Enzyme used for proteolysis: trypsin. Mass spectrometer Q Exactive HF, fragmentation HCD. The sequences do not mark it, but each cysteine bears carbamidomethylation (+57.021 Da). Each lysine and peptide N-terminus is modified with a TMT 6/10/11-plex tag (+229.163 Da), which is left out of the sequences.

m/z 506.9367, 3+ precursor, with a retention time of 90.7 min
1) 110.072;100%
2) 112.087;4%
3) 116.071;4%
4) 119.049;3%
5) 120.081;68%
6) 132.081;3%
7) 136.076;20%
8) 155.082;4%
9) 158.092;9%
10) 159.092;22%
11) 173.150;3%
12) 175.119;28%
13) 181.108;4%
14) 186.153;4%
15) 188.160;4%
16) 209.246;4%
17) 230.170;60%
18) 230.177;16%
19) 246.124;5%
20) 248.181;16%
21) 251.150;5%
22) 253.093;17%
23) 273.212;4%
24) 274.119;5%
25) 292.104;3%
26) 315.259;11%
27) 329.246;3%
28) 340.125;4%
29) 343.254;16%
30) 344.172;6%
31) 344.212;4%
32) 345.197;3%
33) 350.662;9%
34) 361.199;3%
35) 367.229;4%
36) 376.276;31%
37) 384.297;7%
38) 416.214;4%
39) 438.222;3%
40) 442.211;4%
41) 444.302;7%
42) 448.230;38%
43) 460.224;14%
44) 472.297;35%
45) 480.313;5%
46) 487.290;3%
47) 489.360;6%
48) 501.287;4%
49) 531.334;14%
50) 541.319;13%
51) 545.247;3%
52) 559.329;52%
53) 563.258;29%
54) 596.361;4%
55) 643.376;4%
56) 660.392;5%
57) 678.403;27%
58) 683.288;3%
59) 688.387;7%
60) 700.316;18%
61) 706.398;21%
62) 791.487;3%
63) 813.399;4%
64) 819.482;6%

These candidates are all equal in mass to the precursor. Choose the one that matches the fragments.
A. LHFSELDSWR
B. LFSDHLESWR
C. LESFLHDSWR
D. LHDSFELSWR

Selected: C, LESFLHDSWR.

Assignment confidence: near certain
Ions assigned: Imm-H = 110.072, Imm-F = 120.081, whole tag = 230.170, b3 = 559.329, y3 = 448.230, b2 = 472.297, y4 = 563.258, y1 = 175.119, a4 = 678.403, Imm-W = 159.092, b4 = 706.398, y5 = 700.316, int HD = 253.093, b1 = 343.254, a3 = 531.334, b3-H2O = 541.319, a1 = 315.259, y5++ = 350.662, y1-NH3 = 158.092, b4-H2O = 688.387, a2 = 444.302, y2-NH3 = 344.172, b5 = 819.482, int LH = 251.150, int SW-CO = 246.124, int SW = 274.119, y6 = 813.399, Imm-R-NH3 = 112.087, int HDS = 340.125, y2 = 361.199, y5-NH3 = 683.288, a5 = 791.487, y4-H2O = 545.247